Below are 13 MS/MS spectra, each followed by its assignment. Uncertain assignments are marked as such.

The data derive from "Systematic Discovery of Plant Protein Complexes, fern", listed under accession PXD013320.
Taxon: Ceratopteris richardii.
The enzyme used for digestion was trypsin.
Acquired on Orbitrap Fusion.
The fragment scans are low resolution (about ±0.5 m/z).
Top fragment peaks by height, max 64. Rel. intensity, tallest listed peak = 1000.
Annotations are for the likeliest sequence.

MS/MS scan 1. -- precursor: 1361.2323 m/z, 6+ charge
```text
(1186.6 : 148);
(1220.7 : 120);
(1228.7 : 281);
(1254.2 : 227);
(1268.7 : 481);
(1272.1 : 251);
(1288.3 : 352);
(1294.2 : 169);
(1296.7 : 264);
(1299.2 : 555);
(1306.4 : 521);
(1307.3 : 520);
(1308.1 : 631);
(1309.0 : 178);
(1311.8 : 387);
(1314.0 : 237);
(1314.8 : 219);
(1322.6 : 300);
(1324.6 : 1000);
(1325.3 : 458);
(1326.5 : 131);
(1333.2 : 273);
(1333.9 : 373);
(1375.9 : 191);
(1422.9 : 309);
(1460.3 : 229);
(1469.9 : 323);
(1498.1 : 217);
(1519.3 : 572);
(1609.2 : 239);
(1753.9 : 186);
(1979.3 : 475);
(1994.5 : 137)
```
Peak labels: -
Match: unassigned
Measured neutral mass: 8161.350 Da

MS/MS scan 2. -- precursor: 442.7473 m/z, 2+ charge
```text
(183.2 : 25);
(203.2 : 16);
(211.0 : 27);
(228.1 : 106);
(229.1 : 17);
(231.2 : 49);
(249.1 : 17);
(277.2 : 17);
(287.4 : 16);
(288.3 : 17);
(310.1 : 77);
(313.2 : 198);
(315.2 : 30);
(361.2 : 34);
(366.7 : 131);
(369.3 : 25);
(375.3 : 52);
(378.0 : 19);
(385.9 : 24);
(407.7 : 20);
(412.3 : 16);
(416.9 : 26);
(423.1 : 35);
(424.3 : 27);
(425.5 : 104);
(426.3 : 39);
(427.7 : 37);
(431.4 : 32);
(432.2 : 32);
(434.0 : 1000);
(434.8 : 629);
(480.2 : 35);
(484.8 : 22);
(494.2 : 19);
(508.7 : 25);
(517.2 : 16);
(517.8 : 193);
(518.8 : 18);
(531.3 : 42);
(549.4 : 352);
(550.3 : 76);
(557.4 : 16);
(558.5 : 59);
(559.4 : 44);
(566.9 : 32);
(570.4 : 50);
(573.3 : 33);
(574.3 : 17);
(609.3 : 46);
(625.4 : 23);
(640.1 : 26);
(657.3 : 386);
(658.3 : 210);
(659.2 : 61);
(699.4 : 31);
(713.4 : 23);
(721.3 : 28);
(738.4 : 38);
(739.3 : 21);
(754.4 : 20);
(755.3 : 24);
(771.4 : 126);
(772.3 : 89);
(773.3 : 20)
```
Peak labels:
mz,ion
434.0,parent-H2O²⁺
657.3,y5
658.3,y5+i
771.4,y6
228.1,b2
310.1,y2
570.4,y4
738.4,b6
315.2,b3
721.3,b6-NH3
211.0,b2-NH3
739.3,b6+i
Match: LNSFLYK, 0.95
Chemical formula: C43H65N9O11; Precursor mass error: -0.3 ppm; Measured neutral mass: 883.480 Da

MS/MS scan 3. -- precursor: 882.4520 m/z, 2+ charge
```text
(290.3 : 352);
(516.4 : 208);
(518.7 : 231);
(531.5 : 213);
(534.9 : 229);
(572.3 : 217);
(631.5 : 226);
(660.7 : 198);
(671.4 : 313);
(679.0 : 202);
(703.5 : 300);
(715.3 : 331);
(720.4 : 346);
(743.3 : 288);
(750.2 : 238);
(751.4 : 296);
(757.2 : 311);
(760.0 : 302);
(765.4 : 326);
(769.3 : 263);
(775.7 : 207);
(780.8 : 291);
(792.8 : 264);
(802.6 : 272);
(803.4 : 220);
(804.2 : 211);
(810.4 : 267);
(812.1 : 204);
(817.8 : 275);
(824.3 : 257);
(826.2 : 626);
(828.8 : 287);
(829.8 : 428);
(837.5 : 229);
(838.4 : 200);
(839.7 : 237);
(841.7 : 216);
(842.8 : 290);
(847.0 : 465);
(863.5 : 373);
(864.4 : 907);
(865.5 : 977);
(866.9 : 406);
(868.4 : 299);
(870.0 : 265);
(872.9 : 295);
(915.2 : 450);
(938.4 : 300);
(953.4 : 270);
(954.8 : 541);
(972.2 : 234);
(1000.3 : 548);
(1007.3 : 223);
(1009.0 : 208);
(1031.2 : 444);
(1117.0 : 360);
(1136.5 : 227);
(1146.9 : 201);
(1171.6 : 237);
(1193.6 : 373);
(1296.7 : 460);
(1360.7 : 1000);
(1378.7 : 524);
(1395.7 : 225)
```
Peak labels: -
Match: not identified
Measured neutral mass: 1762.889 Da

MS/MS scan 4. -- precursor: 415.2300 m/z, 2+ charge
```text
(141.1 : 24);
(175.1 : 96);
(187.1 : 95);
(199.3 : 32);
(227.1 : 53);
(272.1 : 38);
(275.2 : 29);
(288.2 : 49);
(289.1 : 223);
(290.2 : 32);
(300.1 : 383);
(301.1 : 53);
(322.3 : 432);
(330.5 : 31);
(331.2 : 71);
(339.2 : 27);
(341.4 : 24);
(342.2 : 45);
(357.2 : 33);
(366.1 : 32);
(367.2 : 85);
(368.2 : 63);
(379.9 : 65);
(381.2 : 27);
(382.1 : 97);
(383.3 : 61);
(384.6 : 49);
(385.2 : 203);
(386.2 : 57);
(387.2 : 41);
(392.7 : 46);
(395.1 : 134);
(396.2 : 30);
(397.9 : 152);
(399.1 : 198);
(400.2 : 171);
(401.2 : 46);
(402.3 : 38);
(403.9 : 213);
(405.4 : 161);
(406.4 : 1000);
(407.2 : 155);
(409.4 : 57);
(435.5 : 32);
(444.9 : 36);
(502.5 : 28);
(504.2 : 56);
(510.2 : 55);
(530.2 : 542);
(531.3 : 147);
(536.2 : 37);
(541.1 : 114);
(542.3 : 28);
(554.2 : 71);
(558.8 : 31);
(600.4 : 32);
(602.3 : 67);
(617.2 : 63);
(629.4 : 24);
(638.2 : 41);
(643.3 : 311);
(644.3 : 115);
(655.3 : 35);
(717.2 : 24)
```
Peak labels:
mz,ion
406.4,parent-H2O²⁺
530.2,y4
322.3,y5²⁺
300.1,b3
643.3,y5
289.1,y2
385.2,a4
399.1,y3-H2O
531.3,y4+i
395.1,b4-H2O
644.3,y5+i
541.1,b5
175.1,y1
187.1,b2
638.2,b6-NH3
655.3,b6
396.2,b4-H2O+i
542.3,b5+i
Match: ADLLQNR, 0.65; else anything else, 0.35
Measured neutral mass: 828.445 Da

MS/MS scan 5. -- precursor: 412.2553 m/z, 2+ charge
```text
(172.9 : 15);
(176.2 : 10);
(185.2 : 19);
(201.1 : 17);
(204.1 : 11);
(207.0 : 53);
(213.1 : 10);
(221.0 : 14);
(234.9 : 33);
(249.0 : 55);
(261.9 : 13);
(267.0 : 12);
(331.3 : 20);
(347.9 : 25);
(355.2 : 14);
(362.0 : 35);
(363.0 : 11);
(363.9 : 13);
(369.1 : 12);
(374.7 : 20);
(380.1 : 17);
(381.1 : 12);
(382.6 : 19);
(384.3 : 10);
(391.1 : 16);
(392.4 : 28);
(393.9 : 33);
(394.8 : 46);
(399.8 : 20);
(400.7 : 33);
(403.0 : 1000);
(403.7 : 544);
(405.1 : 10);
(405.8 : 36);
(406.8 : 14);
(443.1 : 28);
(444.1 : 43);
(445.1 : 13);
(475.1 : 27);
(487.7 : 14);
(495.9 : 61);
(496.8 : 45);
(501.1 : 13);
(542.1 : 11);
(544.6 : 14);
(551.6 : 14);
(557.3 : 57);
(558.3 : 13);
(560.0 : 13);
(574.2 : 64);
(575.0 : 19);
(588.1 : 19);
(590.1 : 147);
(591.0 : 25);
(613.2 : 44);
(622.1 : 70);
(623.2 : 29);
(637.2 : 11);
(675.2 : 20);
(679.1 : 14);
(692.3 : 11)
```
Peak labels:
mz,ion
403.0,parent-H2O²⁺
557.3,y5
249.0,b2-H2O
362.0,b3-H2O
347.9,y6²⁺
331.3,y3
558.3,y5+i
363.0,b3-H2O+i
Match: EHILLAK, 0.35; else anything else, 0.65
Measured neutral mass: 822.496 Da

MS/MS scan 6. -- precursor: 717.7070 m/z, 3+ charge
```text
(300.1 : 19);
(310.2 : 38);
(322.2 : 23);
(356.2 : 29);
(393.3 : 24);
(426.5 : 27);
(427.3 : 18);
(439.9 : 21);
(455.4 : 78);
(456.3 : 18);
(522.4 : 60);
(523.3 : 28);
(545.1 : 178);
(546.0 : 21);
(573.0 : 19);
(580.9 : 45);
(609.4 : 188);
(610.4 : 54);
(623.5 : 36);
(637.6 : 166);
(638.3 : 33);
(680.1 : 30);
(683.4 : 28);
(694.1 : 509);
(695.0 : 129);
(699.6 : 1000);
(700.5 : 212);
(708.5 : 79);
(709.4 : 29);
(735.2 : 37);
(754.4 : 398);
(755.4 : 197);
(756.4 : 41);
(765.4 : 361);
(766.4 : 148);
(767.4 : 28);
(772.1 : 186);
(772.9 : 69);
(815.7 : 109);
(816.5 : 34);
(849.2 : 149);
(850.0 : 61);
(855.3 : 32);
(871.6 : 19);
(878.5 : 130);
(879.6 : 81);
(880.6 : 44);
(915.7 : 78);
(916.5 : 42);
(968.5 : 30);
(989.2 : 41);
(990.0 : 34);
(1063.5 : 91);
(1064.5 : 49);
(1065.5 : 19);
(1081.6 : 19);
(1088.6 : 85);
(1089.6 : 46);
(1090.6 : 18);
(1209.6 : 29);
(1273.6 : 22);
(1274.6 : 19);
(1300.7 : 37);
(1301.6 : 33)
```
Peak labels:
mz,ion
699.6,y13²⁺
694.1,b13²⁺
754.4,b7
765.4,y7
755.4,b7+i
609.4,y5
772.1,b15²⁺
545.1,y10²⁺
637.6,b12²⁺
849.2,y16²⁺
766.4,y7+i
878.5,y8
815.7,b16²⁺
1063.5,b10
1088.6,y10
879.6,y8+i
708.5,y6
915.7,b18²⁺
455.4,b4
522.4,y4
610.4,y5+i
1064.5,b10+i
1089.6,y10+i
580.9,b11²⁺
989.2,b19²⁺
735.2,y14²⁺
1300.7,y12
1301.6,y12+i
709.4,y6+i
356.2,b3
683.4,b6
426.5,b8²⁺
393.3,y3
322.2,y2
1273.6,b12
439.9,y8²⁺
1274.6,b12+i
456.3,b4+i
Match: FHAVPMAPPDPILGVSEAFR, 0.99
Chemical formula: C100H151N25O26S; Precursor mass error: +0.4 ppm; Measured neutral mass: 2150.099 Da

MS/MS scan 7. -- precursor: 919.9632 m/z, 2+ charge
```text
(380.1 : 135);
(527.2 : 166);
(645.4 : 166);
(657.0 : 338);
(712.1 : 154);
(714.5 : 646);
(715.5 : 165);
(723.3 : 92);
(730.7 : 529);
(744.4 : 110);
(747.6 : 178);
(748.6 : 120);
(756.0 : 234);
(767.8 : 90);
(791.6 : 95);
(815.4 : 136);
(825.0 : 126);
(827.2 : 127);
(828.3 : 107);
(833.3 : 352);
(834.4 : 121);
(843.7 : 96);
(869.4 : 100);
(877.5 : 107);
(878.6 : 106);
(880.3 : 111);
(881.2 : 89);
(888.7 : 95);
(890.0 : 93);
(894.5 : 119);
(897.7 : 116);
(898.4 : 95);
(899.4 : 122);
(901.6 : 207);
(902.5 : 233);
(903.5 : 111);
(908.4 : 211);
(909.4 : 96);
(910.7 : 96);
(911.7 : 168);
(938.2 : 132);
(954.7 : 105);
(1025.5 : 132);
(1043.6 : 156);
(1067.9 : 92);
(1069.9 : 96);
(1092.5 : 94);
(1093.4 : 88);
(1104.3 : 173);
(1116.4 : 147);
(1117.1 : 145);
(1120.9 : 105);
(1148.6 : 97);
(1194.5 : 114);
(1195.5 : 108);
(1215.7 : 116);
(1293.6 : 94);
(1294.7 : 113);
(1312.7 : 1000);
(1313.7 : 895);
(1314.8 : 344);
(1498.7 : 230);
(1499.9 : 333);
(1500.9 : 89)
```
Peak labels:
mz,ion
1312.7,y14
1313.7,y14+i
730.7,y15²⁺
657.0,y14²⁺
527.2,b4
645.4,y7
1043.6,y11
815.4,y9
380.1,b3
1215.7,y13
1194.5,b11
1294.7,y14-H2O
744.4,y8
1195.5,b11+i
1293.6,b12
Match: SYEFPGDEVAVVAGSALK, 0.90
Chemical formula: C83H127N19O28; Precursor mass error: +1.1 ppm; Measured neutral mass: 1837.912 Da

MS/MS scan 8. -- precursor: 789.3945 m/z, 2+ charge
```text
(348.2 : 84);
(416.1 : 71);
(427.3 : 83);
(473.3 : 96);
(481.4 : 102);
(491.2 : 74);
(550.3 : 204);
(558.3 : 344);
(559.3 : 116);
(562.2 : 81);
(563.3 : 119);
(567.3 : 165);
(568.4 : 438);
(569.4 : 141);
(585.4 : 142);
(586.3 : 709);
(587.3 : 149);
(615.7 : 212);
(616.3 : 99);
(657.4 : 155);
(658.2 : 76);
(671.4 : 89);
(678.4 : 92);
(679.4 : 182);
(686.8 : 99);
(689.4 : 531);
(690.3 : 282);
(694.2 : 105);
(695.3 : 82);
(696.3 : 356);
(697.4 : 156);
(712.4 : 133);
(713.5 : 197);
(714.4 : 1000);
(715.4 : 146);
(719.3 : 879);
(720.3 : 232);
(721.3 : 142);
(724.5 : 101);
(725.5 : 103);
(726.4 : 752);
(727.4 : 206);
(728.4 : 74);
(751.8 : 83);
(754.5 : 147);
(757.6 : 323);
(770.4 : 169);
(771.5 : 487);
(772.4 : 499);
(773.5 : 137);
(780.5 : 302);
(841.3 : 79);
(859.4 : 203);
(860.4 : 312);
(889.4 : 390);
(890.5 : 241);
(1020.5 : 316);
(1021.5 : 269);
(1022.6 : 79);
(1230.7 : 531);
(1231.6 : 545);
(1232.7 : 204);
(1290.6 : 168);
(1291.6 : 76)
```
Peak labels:
mz,ion
719.3,y6
689.4,b6
1230.7,y11
889.4,y8
558.3,b5
1020.5,y9
780.5,parent-H2O²⁺
690.3,b6+i
890.5,y8+i
720.3,y6+i
859.4,b8
770.4,b7-H2O
567.3,y10²⁺
559.3,b5+i
671.4,b6-H2O
348.2,b3
427.3,b4-H2O
Match: ISM[Oxidation]PIMVAPTAM[Oxidation]QR, 0.90
Chemical formula: C66H116N18O20S3; Precursor mass error: -2.0 ppm; Measured neutral mass: 1576.774 Da

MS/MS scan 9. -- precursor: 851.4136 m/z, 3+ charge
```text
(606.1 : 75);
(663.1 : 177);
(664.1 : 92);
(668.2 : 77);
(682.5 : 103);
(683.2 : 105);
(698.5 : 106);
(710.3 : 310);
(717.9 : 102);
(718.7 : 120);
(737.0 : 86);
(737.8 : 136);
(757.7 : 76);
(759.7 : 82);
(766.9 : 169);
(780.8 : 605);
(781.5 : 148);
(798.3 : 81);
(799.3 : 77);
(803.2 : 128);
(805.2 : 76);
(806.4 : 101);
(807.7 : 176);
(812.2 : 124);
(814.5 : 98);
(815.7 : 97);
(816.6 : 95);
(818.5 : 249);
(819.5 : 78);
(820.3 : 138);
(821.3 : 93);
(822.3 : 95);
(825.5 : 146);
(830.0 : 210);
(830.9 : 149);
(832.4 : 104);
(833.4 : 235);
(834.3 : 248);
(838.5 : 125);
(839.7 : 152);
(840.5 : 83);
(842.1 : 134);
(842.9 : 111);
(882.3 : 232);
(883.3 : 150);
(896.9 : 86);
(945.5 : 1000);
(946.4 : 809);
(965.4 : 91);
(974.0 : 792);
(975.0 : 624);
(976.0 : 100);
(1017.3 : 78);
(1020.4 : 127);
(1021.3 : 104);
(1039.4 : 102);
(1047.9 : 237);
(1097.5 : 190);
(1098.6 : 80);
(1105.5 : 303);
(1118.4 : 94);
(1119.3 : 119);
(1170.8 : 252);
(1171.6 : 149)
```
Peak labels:
mz,ion
945.5,y17²⁺
974.0,y18²⁺
780.8,y21³⁺
1170.8,y21²⁺
766.9,y14²⁺
1020.4,b9
1021.3,b9+i
1039.4,y19²⁺
717.9,b13²⁺
1118.4,y10
896.9,y16²⁺
668.2,b12²⁺
606.1,b5
Match: VLM[Oxidation]DMGPPYSNNVELASFHTVSK, 0.55; else VLMDM[Oxidation]GPPYSNNVELASFHTVSK, 0.30
Too few site-determining ions to place the modification firmly.
Measured neutral mass: 2551.219 Da

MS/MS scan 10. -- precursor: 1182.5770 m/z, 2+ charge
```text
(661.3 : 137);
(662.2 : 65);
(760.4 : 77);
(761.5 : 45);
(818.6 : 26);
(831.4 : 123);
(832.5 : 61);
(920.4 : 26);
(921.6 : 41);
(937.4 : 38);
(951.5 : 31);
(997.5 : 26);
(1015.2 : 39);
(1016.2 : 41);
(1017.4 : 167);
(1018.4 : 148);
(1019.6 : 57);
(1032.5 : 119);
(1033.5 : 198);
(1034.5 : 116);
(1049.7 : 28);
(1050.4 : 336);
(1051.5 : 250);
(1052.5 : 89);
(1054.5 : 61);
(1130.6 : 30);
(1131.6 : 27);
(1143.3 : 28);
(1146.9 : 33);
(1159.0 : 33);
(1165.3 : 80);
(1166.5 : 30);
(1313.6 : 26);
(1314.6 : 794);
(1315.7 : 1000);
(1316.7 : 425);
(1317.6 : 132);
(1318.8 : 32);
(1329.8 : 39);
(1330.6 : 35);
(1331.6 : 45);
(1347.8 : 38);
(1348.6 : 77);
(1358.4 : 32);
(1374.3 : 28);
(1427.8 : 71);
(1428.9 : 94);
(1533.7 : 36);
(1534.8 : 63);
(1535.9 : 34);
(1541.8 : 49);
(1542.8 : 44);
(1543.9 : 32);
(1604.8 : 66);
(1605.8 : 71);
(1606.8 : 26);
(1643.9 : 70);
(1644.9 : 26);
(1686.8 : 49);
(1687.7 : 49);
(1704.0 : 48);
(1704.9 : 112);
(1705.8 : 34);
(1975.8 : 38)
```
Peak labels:
mz,ion
1314.6,y12
1050.4,b9
1051.5,b9+i
1033.5,b9-NH3
1017.4,y9
661.3,y6
831.4,y8
1032.5,b9-H2O
1034.5,b9-NH3+i
760.4,y7
1427.8,y13
1605.8,b14+i
1604.8,b14
662.2,y6+i
832.5,y8+i
1687.7,b15-NH3+i
1686.8,b15-NH3
1541.8,y14
1704.0,b15
761.5,y7+i
1542.8,y14+i
1329.8,b12-H2O
1347.8,b12
937.4,b8
1533.7,b13
Match: VDEYSQTNIPSIWAVGDVTNR, 0.90
Chemical formula: C103H158N28O36; Precursor mass error: +0.0 ppm; Measured neutral mass: 2363.139 Da

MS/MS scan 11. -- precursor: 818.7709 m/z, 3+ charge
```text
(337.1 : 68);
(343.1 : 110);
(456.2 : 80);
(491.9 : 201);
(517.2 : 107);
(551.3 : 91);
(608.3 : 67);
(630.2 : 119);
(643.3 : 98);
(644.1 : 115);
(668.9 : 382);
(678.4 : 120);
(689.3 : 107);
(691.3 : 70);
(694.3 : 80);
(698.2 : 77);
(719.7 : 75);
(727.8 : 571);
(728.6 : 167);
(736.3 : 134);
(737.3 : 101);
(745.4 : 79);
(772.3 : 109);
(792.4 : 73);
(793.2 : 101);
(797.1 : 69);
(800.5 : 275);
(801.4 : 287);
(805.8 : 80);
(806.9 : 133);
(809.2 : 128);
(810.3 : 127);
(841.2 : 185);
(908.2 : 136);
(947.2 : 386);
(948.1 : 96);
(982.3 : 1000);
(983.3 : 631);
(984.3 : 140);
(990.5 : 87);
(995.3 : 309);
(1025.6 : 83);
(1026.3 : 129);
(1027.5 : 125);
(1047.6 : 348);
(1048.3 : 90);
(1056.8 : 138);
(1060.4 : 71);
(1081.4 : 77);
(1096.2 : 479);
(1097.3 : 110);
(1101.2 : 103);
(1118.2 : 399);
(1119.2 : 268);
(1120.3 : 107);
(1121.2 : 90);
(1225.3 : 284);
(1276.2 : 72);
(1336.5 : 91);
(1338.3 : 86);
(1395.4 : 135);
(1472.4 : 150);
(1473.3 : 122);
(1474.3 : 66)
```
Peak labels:
mz,ion
982.3,y9
983.3,y9+i
727.8,b14-H2O²⁺
1096.2,b21-H2O²⁺
1118.2,b10
668.9,y13²⁺
1047.6,b20-H2O²⁺
1119.2,b10+i
491.9,y9²⁺
1472.4,b14
1056.8,b20²⁺
1473.3,b14+i
678.4,b13-H2O²⁺
644.1,y6
343.1,y3
772.3,y7
689.3,b6
1101.2,b10-NH3
1336.5,y13
456.2,y4
1081.4,y10
608.3,b11²⁺
Match: QFIADNQTSLPASVPLQSTLPAR, 0.90
Chemical formula: C108H176N30O35; Precursor mass error: -0.2 ppm; Measured neutral mass: 2453.291 Da

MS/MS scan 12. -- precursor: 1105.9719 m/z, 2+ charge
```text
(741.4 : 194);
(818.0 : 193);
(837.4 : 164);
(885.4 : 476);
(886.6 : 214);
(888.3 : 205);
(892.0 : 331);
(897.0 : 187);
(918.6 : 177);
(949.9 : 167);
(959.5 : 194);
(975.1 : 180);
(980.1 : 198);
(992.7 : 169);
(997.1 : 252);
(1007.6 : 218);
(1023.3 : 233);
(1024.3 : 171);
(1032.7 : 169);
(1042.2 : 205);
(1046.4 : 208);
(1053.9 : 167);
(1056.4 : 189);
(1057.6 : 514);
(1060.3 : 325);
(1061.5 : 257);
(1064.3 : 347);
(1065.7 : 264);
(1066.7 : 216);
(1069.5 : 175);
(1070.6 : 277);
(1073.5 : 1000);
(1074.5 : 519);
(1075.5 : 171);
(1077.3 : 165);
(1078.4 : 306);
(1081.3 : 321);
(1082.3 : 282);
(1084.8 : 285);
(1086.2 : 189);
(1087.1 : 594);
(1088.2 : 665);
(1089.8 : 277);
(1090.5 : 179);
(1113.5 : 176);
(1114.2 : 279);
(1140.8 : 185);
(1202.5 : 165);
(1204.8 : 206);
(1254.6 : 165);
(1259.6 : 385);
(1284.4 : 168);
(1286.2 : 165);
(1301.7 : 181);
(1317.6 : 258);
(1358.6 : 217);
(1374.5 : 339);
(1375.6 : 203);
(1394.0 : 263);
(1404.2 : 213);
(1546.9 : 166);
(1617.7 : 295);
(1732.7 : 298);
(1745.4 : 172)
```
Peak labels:
mz,ion
1073.5,y9
1074.5,y9+i
1259.6,y11
1374.5,y12
1732.7,y15
1617.7,y14
1375.6,y12+i
959.5,y8
741.4,y6
1032.7,y18²⁺
1202.5,y10
837.4,b7
Match: FM[Oxidation]LADNEDGENAM[Oxidation]QYFGVK, 0.99
Chemical formula: C95H139N23O34S2; Precursor mass error: -0.2 ppm; Measured neutral mass: 2209.929 Da

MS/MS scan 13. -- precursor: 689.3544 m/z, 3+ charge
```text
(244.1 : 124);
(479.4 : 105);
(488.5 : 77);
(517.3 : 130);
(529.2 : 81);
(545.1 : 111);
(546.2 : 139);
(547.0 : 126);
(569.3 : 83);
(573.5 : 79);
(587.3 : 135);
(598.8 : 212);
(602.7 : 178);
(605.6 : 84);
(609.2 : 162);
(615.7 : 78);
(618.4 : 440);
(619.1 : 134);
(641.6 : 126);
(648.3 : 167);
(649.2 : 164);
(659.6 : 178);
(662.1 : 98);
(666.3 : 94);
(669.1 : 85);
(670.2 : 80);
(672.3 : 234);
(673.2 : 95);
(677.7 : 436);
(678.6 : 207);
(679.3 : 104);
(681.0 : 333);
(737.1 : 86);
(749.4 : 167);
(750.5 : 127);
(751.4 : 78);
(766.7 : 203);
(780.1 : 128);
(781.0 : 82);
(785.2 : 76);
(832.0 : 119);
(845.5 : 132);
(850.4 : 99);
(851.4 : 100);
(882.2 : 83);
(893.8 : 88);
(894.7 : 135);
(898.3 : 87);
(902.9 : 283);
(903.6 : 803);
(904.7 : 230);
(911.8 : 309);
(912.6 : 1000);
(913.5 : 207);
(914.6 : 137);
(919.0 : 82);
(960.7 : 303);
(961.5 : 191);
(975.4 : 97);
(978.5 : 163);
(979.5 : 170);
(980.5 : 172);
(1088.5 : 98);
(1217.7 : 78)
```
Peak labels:
mz,ion
681.0,y13-H2O²⁺
911.8,y17²⁺
960.7,b18²⁺
602.7,y11²⁺
659.6,b13²⁺
749.4,y6
648.3,y5
978.5,y9
609.2,b12²⁺
546.2,y10²⁺
587.3,b5
517.3,y4
244.1,b2
545.1,b10²⁺
479.4,b9-H2O²⁺
850.4,y7
1088.5,b10
569.3,b5-H2O
573.5,b11²⁺
488.5,b9²⁺
Match: DQPFVTSSIIGATTMEQLK, 0.99
Chemical formula: C90H148N22O31S; Precursor mass error: +0.6 ppm; Measured neutral mass: 2065.041 Da